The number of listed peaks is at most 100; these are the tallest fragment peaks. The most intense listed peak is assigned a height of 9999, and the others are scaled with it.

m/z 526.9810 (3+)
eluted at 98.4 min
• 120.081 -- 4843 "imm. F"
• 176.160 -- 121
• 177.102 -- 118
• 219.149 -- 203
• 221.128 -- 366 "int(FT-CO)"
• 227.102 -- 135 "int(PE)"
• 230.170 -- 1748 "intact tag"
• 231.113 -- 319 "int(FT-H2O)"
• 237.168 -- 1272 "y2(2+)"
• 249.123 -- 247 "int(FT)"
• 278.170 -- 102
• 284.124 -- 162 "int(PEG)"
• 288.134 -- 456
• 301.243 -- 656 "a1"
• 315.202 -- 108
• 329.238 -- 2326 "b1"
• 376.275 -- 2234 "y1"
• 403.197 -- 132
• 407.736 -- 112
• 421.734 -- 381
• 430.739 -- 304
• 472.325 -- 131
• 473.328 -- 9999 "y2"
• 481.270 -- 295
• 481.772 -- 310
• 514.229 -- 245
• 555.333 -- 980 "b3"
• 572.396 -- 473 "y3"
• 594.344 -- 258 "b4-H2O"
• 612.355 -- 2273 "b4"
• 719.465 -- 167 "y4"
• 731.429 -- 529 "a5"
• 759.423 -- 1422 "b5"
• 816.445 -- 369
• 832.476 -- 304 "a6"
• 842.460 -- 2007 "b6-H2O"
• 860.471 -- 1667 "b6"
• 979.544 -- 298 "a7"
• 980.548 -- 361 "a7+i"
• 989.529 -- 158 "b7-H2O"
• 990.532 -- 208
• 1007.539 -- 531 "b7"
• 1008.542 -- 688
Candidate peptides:
* (tmt)-VPEGFTFVPK(tmt) (0.99)
Chemical formula: C71[13C]8H121N13[15N]2O18
Precursor mass error: -0.7 ppm
Share of listed intensity explained: 89%
Cleavages seen: 8 of 9
Source protein: tRNA-dihydrouridine(47) synthase [NAD(P)(+)] (Dus3, Q8MRT5)
Location: 589-598
Protein's organism: Drosophila melanogaster
Measured neutral mass: 1577.921 Da

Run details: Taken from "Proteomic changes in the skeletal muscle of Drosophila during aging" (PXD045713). organism=Drosophila melanogaster. Recorded for this sample: run type: fraction series; strain: w1118; material: thorax (skeletal muscle), male; mixed conditions: age 1 week and 8 weeks; fraction: 6. The digesting enzyme was trypsin. Data were collected with HCD fragmentation on Orbitrap Fusion.